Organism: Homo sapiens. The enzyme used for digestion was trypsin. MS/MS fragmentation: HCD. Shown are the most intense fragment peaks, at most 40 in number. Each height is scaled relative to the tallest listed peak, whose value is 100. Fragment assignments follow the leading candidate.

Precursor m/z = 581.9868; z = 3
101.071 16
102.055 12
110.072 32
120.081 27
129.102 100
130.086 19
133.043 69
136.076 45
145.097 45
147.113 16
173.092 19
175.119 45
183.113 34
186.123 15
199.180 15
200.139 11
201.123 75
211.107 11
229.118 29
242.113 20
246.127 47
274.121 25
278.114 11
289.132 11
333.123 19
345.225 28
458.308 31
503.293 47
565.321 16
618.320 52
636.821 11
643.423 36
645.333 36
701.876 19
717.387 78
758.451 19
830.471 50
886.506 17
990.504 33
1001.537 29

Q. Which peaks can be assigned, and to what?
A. 175.119 -> y1 +R; 345.225 -> y3 +GL; 458.308 -> y4 +I; 643.423 -> y6 +GK; 758.451 -> y7 +D; 886.506 -> y8 +Q; 1001.537 -> y9 +D; 565.321 -> y10 2+ +K; 645.333 -> y11 2+ +C(cam); 701.876 -> y12 2+ +L; 229.118 -> b2 +EV; 636.821 -> y11-NH3 2+; 211.107 -> b2-H2O; 102.055 -> a1; 201.123 -> a2; 101.071 -> imm Q; 133.043 -> imm C(cam)

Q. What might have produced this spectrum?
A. EVILC(cam)KDQDGKIGLR (confidence 99%)

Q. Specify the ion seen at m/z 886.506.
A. m/z 886.506 is y8: the last 8 residues (QDGKIGLR), charge 1+.

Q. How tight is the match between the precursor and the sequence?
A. Since the calculated m/z is 581.9856, the error works out to +2.1 ppm.